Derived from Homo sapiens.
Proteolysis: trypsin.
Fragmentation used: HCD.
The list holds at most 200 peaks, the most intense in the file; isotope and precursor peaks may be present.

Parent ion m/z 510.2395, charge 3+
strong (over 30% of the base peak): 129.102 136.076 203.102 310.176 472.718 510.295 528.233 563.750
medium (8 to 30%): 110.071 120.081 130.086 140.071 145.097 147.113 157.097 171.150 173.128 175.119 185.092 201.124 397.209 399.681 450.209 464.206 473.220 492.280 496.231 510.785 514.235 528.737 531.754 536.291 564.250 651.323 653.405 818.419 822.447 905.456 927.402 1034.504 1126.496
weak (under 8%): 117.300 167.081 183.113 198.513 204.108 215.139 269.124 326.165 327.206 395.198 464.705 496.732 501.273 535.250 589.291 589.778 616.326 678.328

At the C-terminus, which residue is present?
Serine [S].

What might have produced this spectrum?
HRLEDM(ox)EQALSPS (very high)

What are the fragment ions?
203.102 y2, 528.233 b8^2+, 563.750 b9^2+, 464.206 b7^2+, 528.737 b8^2+ 13C, 185.092 y2-H2O, 651.323 b5, 564.250 b9^2+ 13C, 927.402 b7, 399.681 b6^2+, 110.071 immonium H, 1126.496 b9, 536.291 b4, 326.165 b5^2+, 204.108 y2 13C, 464.705 b7^2+ 13C

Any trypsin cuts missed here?
Yes; the enzyme missed 1, after R2.

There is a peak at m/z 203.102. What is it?
m/z 203.102 is assigned as y2, that is, the last 2 residues (PS), charge 1+.